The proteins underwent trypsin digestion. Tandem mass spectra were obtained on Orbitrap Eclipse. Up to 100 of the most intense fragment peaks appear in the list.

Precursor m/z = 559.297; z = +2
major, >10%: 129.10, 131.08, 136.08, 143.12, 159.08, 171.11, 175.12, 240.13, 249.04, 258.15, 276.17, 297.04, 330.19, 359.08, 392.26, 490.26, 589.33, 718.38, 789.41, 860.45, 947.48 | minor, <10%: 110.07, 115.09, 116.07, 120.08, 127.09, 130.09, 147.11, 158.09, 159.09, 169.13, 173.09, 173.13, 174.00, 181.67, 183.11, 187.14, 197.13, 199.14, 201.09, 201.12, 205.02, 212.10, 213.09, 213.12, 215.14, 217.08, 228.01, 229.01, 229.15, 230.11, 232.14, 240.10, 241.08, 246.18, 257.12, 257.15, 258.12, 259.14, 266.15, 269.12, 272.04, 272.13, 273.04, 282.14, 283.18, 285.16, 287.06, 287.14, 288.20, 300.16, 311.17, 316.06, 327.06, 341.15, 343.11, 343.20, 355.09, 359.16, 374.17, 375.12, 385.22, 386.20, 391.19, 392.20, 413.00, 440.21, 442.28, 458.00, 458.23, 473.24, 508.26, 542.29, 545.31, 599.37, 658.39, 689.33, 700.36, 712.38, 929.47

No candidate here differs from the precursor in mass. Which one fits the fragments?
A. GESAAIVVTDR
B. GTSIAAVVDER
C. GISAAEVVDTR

Final answer: C, GISAAEVVDTR. b and y ions that find a matching peak: 4 for A, 2 for B and 11 for C.

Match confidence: very high, 99%
What each peak is:
175.12 → y1
276.17 → y2
391.19 → y3
490.26 → y4
589.33 → y5
718.38 → y6
789.41 → y7
860.45 → y8
947.48 → y9
171.11 → b2
258.15 → b3
158.09 → y1-NH3
259.14 → y2-NH3
374.17 → y3-NH3
473.24 → y4-NH3
700.36 → y6-H2O
386.20 → y7-H2O^2+
929.47 → y9-H2O
240.13 → b3-H2O
311.17 → b4-H2O
143.12 → a2
131.08 → internal-SA-CO
159.08 → internal-SA
173.09 → internal-AE-CO
173.13 → internal-IS-CO
183.11 → internal-IS-H2O
199.14 → internal-VV
201.09 → internal-AE
201.12 → internal-IS
212.10 → internal-SAA-H2O
217.08 → internal-DT
230.11 → internal-SAA
272.13 → internal-AAE
282.14 → internal-AEV-H2O
300.16 → internal-AEV
343.20 → internal-ISAA
359.16 → internal-SAAE